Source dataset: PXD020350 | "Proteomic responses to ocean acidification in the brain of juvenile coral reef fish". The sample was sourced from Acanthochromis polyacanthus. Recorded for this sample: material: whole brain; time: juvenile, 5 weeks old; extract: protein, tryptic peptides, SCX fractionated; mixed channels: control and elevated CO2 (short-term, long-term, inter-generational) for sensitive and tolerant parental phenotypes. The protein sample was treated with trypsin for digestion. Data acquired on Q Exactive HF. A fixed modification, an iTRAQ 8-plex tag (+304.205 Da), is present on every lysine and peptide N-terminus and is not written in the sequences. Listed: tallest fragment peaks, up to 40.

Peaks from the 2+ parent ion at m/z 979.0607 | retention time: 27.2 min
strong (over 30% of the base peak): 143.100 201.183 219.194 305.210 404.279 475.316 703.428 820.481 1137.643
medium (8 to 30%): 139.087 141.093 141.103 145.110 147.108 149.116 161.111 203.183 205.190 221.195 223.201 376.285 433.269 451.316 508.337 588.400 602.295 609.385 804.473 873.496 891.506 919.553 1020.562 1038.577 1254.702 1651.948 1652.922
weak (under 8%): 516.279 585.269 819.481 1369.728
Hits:
1. VALDTSFVPNTGK - 99%
Formula: C74[13C]14H145N21[15N]2O26
Error: -3.7 ppm
Matched intensity: 56%
Cleavages seen: 11 of 12
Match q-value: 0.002
Ions assigned:
| m/z | ion |
|---|---|
| 451.316 | y1 |
| 508.337 | y2 |
| 609.385 | y3 |
| 820.481 | y5 |
| 919.553 | y6 |
| 1254.702 | y9 |
| 1369.728 | y10 |
| 404.279 | b1 |
| 475.316 | b2 |
| 588.400 | b3 |
| 703.428 | b4 |
| 804.473 | b5 |
| 891.506 | b6 |
| 1038.577 | b7 |
| 1137.643 | b8 |
| 873.496 | b6-H2O |
| 1020.562 | b7-H2O |
| 376.285 | a1 |
| 305.210 | cleaved tag |